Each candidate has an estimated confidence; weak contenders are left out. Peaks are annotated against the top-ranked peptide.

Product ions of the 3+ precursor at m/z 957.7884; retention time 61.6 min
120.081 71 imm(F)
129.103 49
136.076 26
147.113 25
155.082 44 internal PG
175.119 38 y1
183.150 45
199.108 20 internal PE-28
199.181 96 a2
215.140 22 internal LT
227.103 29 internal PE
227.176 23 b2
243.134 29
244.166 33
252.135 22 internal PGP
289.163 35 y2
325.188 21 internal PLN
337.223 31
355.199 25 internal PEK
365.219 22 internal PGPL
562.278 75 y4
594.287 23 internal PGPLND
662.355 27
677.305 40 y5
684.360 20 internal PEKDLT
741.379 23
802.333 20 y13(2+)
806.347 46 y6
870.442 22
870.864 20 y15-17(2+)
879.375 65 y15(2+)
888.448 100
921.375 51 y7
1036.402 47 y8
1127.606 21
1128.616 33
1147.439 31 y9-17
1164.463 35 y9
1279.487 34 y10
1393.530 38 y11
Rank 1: LLPEKDLTGFPGPLNDQDN[+0.9840]EDC[+57.0215]INR
Reliability: firm, 99%
Formula: C122H191N33O45S; Theoretical neutral mass: 2870.3393 Da; Error: +1.4 ppm; Matched intensity: 69%; Bonds covered: 13 of 24; Stretches of unproven order: P3-F10, P11-G12, P13-L14, C22-I23

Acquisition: The sample was sourced from Homo sapiens. Sample details: material: PBMC culture supernatant; treatment: inflammatory stimulation plus dexamethasone; method: Q Exactive LC-MS/MS. The technique used to fragment the peptides was HCD.